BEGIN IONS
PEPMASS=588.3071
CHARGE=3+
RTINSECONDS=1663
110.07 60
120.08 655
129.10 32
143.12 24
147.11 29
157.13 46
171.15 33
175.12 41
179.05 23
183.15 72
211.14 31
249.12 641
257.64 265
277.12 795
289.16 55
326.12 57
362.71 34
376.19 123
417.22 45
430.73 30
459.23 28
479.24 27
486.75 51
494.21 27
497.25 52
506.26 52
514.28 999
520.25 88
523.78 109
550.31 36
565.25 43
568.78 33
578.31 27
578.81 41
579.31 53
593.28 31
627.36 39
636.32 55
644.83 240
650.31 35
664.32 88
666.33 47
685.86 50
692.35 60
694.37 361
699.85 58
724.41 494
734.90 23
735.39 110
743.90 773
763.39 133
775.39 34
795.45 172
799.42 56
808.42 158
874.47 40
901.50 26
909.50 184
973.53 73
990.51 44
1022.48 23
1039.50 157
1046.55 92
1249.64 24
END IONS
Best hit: FEVVNQHNAPIPQGGR (confidence 0.99)
Modifications: none | Molecular formula: C77H119N25O23 | Precursor mass error: +4.8 ppm | Backbone bonds with an ion: 13 of 15 | Measured neutral mass: 1761.899 Da
Explained peaks:
110.07 Imm-H
120.08 Imm-F
175.12 y1
183.15 internal-PI-CO
211.14 internal-PI
249.12 a2
257.64 y5++
277.12 b2
289.16 y3
362.71 y7++
376.19 b3
417.22 y4
479.24 internal-VNQH
494.21 internal-NQHN
497.25 y5-NH3
514.28 y5
520.25 b9++
523.78 y10++
568.78 b10++
627.36 y6
636.32 y12-NH3++
644.83 y12++
685.86 y13-NH3++
694.37 y13++
724.41 y7
735.39 y14-NH3++
743.90 y14++
795.45 y8
799.42 y15-H2O++
808.42 y15++
909.50 y9
1022.48 b9-NH3
1039.50 b9
1046.55 y10
1249.64 b11

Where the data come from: Biological source: Homo sapiens. Sample conditions: clinical group: histologically normal; time: adult; material: liver; extract: basic reversed-phase peptide fractionation; method: basic reversed-phase fractionation, LTQ Orbitrap Velos; fraction: 07. The spectra were recorded with HCD fragmentation.